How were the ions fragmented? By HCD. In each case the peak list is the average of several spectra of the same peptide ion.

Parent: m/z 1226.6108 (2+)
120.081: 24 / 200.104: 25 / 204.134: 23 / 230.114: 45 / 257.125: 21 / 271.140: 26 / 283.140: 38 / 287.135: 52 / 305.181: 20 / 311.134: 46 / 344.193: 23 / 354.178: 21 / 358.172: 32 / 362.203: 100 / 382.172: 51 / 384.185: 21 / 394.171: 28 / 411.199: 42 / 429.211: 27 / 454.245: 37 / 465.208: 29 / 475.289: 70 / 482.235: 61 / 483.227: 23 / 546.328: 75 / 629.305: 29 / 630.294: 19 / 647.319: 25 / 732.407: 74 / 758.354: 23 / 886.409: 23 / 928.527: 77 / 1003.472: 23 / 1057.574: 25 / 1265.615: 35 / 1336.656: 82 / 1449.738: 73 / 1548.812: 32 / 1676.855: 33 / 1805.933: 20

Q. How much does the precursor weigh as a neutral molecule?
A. The neutral mass is 2451.207 Da, from (m/z − 1.00728) × 2.

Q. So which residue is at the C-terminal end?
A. K, lysine.

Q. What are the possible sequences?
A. TQGAAAFEGAVIAY(+44.99)EPVWAIGTGK
Chance of being right: 0.99

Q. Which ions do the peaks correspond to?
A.
m/z 204.134: y2
m/z 305.181: y3
m/z 362.203: y4
m/z 475.289: y5
m/z 546.328: y6
m/z 732.407: y7
m/z 928.527: y9
m/z 1057.574: y10
m/z 1265.615: y11
m/z 1336.656: y12
m/z 1449.738: y13
m/z 1548.812: y14
m/z 1676.855: y16
m/z 1805.933: y17
m/z 230.114: b2
m/z 287.135: b3
m/z 358.172: b4
m/z 429.211: b5
m/z 647.319: b7
m/z 1003.472: b11
m/z 344.193: y4-18
m/z 411.199: b5-18
m/z 482.235: b6-18
m/z 483.227: b6-17
m/z 629.305: b7-18
m/z 630.294: b7-17
m/z 758.354: b8-18
m/z 886.409: b10-18
m/z 200.104: internal-GAA
m/z 257.125: internal-QGA
m/z 271.140: internal-GAAA
m/z 454.245: internal-PVWA
m/z 120.081: immonium F

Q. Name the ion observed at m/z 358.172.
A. The ion at m/z 358.172 is b4, corresponding to the first 4 residues (TQGA), charge 1+.

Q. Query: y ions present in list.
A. y2, y3, y4, y5, y6, y7, y9, y10, y11, y12, y13, y14, y16 and y17.

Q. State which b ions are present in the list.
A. b2, b3, b4, b5, b7 and b11.